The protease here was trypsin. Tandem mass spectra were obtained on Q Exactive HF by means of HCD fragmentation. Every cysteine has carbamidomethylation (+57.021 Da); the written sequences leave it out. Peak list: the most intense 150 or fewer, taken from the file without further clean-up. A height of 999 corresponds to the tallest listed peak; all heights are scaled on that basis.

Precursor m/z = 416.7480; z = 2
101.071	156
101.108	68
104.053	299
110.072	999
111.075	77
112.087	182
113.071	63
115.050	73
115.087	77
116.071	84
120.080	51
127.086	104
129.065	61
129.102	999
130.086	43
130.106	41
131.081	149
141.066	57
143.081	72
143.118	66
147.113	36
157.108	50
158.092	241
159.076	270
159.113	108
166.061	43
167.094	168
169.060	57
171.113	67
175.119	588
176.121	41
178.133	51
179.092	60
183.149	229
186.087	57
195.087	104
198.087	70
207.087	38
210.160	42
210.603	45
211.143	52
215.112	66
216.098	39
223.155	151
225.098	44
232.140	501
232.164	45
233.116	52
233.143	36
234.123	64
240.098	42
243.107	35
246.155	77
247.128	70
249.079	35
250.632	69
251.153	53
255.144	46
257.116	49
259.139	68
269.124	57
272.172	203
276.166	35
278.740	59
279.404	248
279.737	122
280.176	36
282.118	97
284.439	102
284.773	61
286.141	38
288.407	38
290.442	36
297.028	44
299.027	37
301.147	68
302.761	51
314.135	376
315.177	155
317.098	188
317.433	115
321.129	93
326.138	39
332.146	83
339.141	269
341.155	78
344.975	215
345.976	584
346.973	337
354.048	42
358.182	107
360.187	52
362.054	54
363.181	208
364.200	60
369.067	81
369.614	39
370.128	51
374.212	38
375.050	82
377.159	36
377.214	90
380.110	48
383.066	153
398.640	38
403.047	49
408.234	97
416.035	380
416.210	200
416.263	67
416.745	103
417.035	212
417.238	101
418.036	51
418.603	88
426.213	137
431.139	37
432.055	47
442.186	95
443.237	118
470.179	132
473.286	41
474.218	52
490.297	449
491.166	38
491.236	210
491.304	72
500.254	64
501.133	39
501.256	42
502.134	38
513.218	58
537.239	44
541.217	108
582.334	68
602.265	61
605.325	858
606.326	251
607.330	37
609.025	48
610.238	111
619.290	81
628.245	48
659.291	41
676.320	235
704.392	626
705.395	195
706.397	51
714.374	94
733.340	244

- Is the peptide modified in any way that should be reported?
  Negative.

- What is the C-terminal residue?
  R (arginine).

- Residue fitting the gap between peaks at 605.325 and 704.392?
  Observed difference: 99.067. Matching residue: valine (V). Residue mass: 99.068.

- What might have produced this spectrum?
  - KVDLTTR | 0.99

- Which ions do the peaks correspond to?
  101.108 -> a1+, 112.087 -> imm R-NH3, 157.108 -> y1-H2O+, 158.092 -> y1-NH3+, 175.119 -> y1+, 176.121 -> y1+ M+1, 210.160 -> b2-H2O+, 211.143 -> b2-NH3+, 259.139 -> y2-NH3+, 276.166 -> y2+, 360.187 -> y3-NH3+, 377.214 -> y3+, 408.234 -> parent-NH3++, 416.745 -> parent++, 490.297 -> y4+, 491.304 -> y4+ M+1, 605.325 -> y5+, 606.326 -> y5+ M+1, 607.330 -> y5+ M+2, 704.392 -> y6+, 705.395 -> y6+ M+1, 706.397 -> y6+ M+2